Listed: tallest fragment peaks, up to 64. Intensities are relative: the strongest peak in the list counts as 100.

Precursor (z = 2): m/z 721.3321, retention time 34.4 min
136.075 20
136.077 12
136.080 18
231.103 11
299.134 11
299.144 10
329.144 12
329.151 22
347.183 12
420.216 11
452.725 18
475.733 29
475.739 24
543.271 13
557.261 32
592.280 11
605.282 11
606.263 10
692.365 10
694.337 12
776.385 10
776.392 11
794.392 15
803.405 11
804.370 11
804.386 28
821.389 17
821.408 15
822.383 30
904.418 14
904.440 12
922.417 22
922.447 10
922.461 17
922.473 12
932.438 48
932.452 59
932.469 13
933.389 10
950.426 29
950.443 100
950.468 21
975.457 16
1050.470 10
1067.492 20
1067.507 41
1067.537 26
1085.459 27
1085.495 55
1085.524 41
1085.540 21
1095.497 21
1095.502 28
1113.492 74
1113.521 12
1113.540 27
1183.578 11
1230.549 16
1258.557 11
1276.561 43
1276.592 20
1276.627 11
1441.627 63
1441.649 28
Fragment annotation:
329.151 → y2 +YF
975.457 → y7
1183.578 → y9 +AH
592.280 → y9^2
694.337 → b6
822.383 → b7 +Q
950.443 → b8 +Q
475.733 → b8^2
1113.521 → b9 +Y
557.261 → b9^2
1276.561 → b10 +Y
1095.502 → y8-NH3
605.282 → b5-H2O
606.263 → b5-NH3
804.370 → b7-H2O
932.438 → b8-H2O
1095.497 → b9-H2O
1258.557 → b10-H2O
794.392 → a7
922.447 → a8
1085.524 → a9
1441.649 → prec
136.075 → immonium Y
Assignment: EEAHRAQQYYF
Chance of being right: 99%
Matched intensity: 39%; Protein's organism: Homo sapiens; Residues whose order the peaks leave open: A3-H4, R5-A6

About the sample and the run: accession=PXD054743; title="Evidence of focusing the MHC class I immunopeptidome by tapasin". In terms of species, the sample is from Homo sapiens. Undigested sample; no protease applied. Mass spectrometer used: TripleTOF 5600.